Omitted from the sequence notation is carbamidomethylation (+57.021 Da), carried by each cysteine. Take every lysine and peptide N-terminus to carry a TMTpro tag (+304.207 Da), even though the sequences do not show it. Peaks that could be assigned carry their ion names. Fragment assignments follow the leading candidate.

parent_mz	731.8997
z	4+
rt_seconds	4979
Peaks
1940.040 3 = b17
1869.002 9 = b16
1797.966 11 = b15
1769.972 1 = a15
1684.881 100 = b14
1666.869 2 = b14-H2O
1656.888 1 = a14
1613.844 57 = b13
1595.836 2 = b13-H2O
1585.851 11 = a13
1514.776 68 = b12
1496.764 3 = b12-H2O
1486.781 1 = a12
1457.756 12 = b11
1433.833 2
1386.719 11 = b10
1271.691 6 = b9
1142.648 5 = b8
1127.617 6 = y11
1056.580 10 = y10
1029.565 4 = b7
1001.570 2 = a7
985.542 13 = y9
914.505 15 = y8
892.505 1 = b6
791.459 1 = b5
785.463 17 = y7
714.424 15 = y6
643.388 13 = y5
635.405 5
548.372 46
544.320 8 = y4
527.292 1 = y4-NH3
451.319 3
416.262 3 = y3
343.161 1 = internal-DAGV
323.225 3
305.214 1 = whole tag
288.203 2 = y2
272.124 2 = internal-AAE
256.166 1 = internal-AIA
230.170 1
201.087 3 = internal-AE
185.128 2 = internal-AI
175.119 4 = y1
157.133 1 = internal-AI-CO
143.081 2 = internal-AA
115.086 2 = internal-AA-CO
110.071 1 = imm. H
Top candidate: TSVAQTHLEDAGVAIAAAEAAVQQLR
Posterior probability: 99%
Theoretical neutral mass: 2923.5688 Da
Matched intensity: 88%
Protein: Protein piccolo (Pclo, Q9JKS6)
Species: Rattus norvegicus
Neutral mass: 2923.570 Da
Order not shown by the fragments: T1-Q5

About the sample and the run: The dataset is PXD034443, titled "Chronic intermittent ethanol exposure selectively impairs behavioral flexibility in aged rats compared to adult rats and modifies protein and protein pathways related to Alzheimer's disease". The origin of the sample is Rattus norvegicus. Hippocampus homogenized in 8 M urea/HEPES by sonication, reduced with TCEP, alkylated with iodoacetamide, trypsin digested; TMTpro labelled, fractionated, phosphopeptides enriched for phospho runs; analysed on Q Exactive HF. Sample details: material: hippocampus; time: young adult (8 weeks old at start); tmt mix: ethanol gavage and water gavage rats; fraction: 23. Protein cleavage by trypsin. Data acquired on Q Exactive HF.